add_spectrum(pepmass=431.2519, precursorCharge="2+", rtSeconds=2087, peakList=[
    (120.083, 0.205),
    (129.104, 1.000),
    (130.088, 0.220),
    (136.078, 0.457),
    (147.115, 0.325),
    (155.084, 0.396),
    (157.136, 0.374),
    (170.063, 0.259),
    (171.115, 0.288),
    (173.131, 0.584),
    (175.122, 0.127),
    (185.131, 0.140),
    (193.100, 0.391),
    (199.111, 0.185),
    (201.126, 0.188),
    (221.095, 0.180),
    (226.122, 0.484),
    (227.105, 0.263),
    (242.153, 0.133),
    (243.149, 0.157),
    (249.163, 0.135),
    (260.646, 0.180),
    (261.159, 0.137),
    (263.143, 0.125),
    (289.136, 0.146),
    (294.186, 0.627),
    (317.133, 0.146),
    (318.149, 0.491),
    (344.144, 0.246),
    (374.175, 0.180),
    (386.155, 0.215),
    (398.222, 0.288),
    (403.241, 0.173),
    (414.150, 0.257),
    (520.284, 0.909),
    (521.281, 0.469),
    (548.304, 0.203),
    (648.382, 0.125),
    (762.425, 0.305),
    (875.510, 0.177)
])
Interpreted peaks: 129.104: y1-H2O, 130.088: y1-NH3, 136.078: imm(Y), 147.115: y1, 157.136: a2, 185.131: b2, 242.153: b3, 243.149: y2-H2O, 261.159: y2, 521.281: y4
Candidates, best first:
  ALGVPYNK | 0.98
Modified residues: none; Formula: C40H64N10O11; Mass error: +15.8 ppm; Backbone bonds with an ion: 5 of 7; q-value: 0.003; Protein's organism: Brochothrix thermosphacta; Precursor neutral mass: 860.489 Da
Probably mixed in: TPGYINKPEFK (3+), giving 199.111: b2, 294.186: y2, 520.284: y4, 648.382: y5, 762.425: y6, 875.510: y7

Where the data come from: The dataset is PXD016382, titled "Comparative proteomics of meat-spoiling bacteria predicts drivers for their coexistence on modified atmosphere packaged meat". The sample: material: bacterial cells; medium: meat simulation medium; time: exponential growth phase. Digestion protease: trypsin. Spectra were acquired by HCD fragmentation; the instrument was Q Exactive HF-X.